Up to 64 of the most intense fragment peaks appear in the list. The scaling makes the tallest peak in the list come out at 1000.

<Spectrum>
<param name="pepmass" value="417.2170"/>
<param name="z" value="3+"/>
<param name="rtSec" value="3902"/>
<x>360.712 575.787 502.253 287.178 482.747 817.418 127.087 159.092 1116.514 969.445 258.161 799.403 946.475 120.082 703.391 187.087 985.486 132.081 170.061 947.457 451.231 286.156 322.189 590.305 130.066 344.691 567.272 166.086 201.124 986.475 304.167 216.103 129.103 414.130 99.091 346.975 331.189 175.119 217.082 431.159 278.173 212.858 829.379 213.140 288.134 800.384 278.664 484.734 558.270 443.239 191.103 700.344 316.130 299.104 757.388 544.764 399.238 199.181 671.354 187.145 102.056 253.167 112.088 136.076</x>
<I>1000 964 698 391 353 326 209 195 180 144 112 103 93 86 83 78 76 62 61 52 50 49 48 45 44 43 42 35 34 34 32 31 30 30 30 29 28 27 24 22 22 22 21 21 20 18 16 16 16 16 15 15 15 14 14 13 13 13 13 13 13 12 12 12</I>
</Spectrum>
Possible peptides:
1. VWEDIRERF 99%
Formula: C57H84N16O16
Error: +3.2 ppm
Share of listed intensity explained: 53%
Backbone bonds with an ion: 7 of 8
Protein: Pre-mRNA-processing factor 40 homolog A (PRPF40A, O75400)
Organism: Homo sapiens
Neutral mass: 1248.629 Da
Residues whose order the peaks leave open: E3-D4
What each peak is: 102.056 = immonium E, 112.088 = immonium R-NH3, 120.082 = immonium F, 159.092 = immonium W, 166.086 = y1, 258.161 = a2, 286.156 = b2, 288.134 = int(WE-CO), 304.167 = y4^2, 316.130 = int(WE), 322.189 = y2, 360.712 = y5^2, 399.238 = int(IRE), 431.159 = int(WED), 451.231 = y3, 482.747 = y7^2, 567.272 = y8-NH3^2, 575.787 = y8^2, 590.305 = y4-NH3, 703.391 = y5-NH3, 946.475 = y7-H2O, 947.457 = y7-NH3

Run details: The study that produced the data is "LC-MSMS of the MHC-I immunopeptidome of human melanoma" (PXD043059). The sample was prepared from Homo sapiens. Recorded for this sample: extract: MHC class I immunoprecipitated peptides. Enzyme field: none; sample not digested. Instrument = orbitrap.